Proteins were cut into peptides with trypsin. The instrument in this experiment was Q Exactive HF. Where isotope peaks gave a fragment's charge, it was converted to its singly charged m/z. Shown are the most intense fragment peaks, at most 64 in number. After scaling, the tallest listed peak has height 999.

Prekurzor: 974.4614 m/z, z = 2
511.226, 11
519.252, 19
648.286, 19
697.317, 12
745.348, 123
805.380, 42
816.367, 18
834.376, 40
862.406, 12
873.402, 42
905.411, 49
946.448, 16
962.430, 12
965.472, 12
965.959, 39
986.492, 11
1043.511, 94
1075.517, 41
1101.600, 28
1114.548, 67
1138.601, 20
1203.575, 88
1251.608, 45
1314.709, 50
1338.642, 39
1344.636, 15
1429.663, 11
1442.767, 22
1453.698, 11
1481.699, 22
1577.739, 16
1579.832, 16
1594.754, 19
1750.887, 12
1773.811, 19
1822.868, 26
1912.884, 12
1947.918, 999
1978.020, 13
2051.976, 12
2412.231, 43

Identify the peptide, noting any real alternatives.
{"(pyro)-QIEQQSHAGLQPETQDR": "99%"}

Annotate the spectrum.
519.25 (y4+), 697.32 (b6+), 745.35 (y6+), 816.37 (b7-H2O+), 834.38 (b7+), 862.41 (y15++), 873.40 (y7+), 905.41 (b8+), 962.43 (b9+), 965.96 (precursor-NH3++), 986.49 (y8+), 1043.51 (y9+), 1075.52 (b10+), 1114.55 (y10+), 1203.58 (b11+), 1251.61 (y11+), 1338.64 (y12+), 1429.66 (b13+), 1577.74 (y14-NH3+), 1594.75 (y14+), 1773.81 (b16+), 1947.92 (precursor+)

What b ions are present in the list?
b6, b7, b8, b9, b10, b11, b13 and b16.

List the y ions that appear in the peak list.
y4, y6, y7, y8, y9, y10, y11, y12, y14 and y15.

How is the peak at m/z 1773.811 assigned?
For m/z 1773.811, the assignment is b16+: the first 16 residues (QIEQQSHAGLQPETQD), charge 1+.

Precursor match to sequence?
The calculated m/z is 974.4614, so the error is 0.0 ppm.